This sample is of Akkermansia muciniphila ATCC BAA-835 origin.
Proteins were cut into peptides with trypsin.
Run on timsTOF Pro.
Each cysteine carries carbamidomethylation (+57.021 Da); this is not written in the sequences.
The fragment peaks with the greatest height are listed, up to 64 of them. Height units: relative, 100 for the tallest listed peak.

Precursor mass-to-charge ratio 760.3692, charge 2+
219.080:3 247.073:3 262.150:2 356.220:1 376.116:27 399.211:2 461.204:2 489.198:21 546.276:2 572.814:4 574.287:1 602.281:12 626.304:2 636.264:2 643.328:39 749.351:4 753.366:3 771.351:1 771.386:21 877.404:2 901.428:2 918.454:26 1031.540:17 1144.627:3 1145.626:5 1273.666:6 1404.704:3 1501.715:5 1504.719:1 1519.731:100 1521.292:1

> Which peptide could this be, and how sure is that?
DMEILFQPFHSR [confident]

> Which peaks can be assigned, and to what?
262.150 (y2), 399.211 (y3), 546.276 (y4), 643.328 (y5), 771.386 (y6), 918.454 (y7), 1031.540 (y8), 1144.627 (y9), 572.814 (y9++), 1273.666 (y10), 1404.704 (y11), 247.073 (b2), 376.116 (b3), 489.198 (b4), 602.281 (b5), 749.351 (b6), 877.404 (b7), 626.304 (y5-NH3), 901.428 (y7-NH3), 219.080 (a2), 461.204 (a4), 574.287 (a5), 1519.731 (parent)

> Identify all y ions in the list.
y2, y3, y4, y5, y6, y7, y8, y9, y10 and y11.